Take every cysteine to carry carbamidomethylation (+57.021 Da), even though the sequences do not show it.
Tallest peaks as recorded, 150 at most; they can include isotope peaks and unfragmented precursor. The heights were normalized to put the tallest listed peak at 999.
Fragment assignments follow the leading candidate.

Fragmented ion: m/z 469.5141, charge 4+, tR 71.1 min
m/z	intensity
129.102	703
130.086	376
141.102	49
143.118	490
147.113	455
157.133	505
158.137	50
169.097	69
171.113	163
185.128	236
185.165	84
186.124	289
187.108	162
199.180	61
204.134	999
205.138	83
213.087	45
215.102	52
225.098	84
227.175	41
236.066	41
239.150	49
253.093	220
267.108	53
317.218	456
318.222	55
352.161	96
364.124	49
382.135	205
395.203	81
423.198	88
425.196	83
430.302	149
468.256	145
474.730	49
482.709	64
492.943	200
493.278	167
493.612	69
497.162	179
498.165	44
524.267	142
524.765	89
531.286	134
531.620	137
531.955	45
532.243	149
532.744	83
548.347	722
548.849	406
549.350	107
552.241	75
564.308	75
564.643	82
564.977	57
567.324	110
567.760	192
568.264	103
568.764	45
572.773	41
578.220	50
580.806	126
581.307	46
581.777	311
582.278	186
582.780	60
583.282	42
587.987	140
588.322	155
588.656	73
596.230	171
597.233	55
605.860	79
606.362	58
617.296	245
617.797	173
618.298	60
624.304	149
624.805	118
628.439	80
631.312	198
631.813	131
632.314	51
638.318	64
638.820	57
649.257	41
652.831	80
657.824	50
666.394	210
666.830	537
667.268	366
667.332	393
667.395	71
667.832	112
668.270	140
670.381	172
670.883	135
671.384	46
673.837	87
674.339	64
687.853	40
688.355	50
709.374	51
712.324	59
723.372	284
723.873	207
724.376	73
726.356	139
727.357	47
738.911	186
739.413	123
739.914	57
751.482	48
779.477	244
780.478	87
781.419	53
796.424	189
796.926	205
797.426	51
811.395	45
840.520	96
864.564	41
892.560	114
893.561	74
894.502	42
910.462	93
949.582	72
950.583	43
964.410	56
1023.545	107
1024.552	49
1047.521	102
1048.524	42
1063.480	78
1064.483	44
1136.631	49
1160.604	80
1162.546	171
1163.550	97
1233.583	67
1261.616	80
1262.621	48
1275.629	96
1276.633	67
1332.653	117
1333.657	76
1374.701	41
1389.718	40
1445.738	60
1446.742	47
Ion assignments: 129.102 y1-18, 130.086 y1-17, 147.113 y1, 157.133 a2, 158.137 a2 13C, 185.128 b2, 186.124 y2-18, 187.108 y2-17, 204.134 y2, 205.138 y2 13C, 317.218 y3, 318.222 y3 13C, 352.161 int(VDH), 364.124 int(DHE-18), 382.135 int(DHE), 423.198 int(AVDH), 430.302 y4, 468.256 int(DVRP), 492.943 y13^3+, 493.278 y13^3+ 13C, 493.612 y13^3+ 13C2, 497.162 int(DHED), 498.165 int(DHED) 13C, 531.286 y14^3+, 531.620 y14^3+ 13C, 531.955 y14^3+ 13C2, 548.347 y10^2+, 548.849 y10^2+ 13C, 549.350 y10^2+ 13C2, 564.308 y15^3+, 564.643 y15^3+ 13C, 564.977 y15^3+ 13C2, 587.987 y16^3+, 588.322 y16^3+ 13C, 588.656 y16^3+ 13C2, 605.860 y11^2+, 606.362 y11^2+ 13C, 624.304 b11^2+, 624.805 b11^2+ 13C, 628.439 y6, 670.381 y12^2+, 670.883 y12^2+ 13C, 671.384 y12^2+ 13C2, 673.837 b12^2+, 674.339 b12^2+ 13C, 723.372 b13^2+, 723.873 b13^2+ 13C, 724.376 b13^2+ 13C2, 738.911 y13^2+, 739.413 y13^2+ 13C, 739.914 y13^2+ 13C2, 796.424 y14^2+, 796.926 y14^2+ 13C, 797.426 y14^2+ 13C2, 840.520 y8, 1445.738 b13, 1446.742 b13 13C
Best hit: LAVDHEDVRPDVVILGK
P(correct): 99%
Modified residues: none | Calculated mass: 1874.0262 Da | Explained intensity: 52% | Bond coverage: 14 of 16 | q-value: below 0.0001 | From protein: Ornithine aminotransferase (oat, A0A8C4DZL8) | Protein's organism: Dicentrarchus labrax | Measured neutral mass: 1874.027 Da | Residues the ladder does not order: V8-R9, P10-D11

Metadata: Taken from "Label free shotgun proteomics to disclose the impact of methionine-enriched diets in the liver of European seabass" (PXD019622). Sample origin: Dicentrarchus labrax. Conditions of this sample: material: liver; time: 85 days of feeding. Enzyme used for proteolysis: trypsin. Acquisition was done on Q Exactive.